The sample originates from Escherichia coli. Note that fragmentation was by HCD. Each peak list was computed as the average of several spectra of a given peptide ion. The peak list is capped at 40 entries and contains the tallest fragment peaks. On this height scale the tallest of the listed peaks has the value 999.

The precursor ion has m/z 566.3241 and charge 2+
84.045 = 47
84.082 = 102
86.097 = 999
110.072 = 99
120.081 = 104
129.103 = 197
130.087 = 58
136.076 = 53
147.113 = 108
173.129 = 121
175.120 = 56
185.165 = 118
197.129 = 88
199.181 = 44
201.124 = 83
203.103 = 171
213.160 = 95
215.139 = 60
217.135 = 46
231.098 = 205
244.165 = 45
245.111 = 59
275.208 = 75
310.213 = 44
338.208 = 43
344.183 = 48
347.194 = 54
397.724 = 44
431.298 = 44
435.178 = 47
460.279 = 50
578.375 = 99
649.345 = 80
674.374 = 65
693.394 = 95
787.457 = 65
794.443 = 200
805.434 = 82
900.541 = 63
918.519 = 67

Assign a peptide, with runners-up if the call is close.
E[-18.0106]LITDFGVKK
Estimated probability: 99%

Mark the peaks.
a1 = 84.045, imm(K-NH3) = 84.082, imm(L/I) = 86.097, imm(F) = 120.081, y1-H2O = 129.103, y1-NH3 = 130.087, y1 = 147.113, a2 = 197.129, internal IT = 215.139, y2 = 275.208, a3 = 310.213, b3 = 338.208, y7++ = 397.724, y4 = 431.298, y6 = 693.394, y7 = 794.443

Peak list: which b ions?
b3.

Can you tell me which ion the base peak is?
What appears at m/z 86.097 is imm(L/I), namely the immonium ion of leucine or isoleucine.

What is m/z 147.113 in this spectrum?
Identity of m/z 147.113: y1 - the last residue (K), charge 1+.